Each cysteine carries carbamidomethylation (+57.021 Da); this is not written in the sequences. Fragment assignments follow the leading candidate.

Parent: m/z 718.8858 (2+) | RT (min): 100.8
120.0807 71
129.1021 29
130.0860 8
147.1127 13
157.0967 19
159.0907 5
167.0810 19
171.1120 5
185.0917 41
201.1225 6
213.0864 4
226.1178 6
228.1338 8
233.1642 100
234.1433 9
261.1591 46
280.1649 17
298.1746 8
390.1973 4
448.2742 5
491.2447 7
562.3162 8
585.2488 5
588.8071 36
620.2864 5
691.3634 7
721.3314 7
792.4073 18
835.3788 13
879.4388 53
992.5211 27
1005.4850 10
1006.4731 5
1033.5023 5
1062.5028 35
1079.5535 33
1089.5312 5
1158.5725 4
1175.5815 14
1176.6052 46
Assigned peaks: 147.1127 -> y1 +K; 234.1433 -> y2 +S; 448.2742 -> y4 +TL; 562.3162 -> y5 +N; 691.3634 -> y6 +E; 792.4073 -> y7 +T; 879.4388 -> y8 +S; 992.5211 -> y9 +I; 1079.5535 -> y10 +S; 1176.6052 -> y11 +P; 588.8071 -> y11^2; 261.1591 -> b2 +FL; 129.1021 -> y1-H2O; 130.0860 -> y1-NH3; 233.1642 -> a2; 157.0967 -> int(PS-CO); 167.0810 -> int(PS-H2O); 185.0917 -> int(PS); 201.1225 -> int(SI); 280.1649 -> int(LPS-H2O); 298.1746 -> int(LPS); 120.0807 -> imm(F)
Rank 1: FLPSISTENTLSK
Est. probability: 0.99
PTMs: none; Formula: C64H105N15O22; Precursor mass error: +0.8 ppm; Matched intensity: 81%; Cleavages seen: 10 of 12; Source protein: Proenkephalin-B (PDYN, F6R267); Position in protein: 111-123; Species: Macaca mulatta; Observed mass: 1435.757 Da; Order not shown by the fragments: F1-L2, T10-L11
Apparently also in the isolation window: LFIGGLNTETNEK, charge 2, m/z 718.38; its peaks: 390.1973 -> y3; 491.2447 -> y4; 620.2864 -> y5; 721.3314 -> y6; 835.3788 -> y7; 1005.4850 -> y9; 1062.5028 -> y10; 1175.5815 -> y11

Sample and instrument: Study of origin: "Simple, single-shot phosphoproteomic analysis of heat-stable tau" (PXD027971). The study's record names Macaca mulatta and Rattus norvegicus. Conditions of this sample: material: dorsolateral prefrontal cortex; time: 15.5 years of age; age group: young; extract: heat-stable fraction, total lysate (unenriched). Digestion: trypsin. MS/MS acquired on Q Exactive.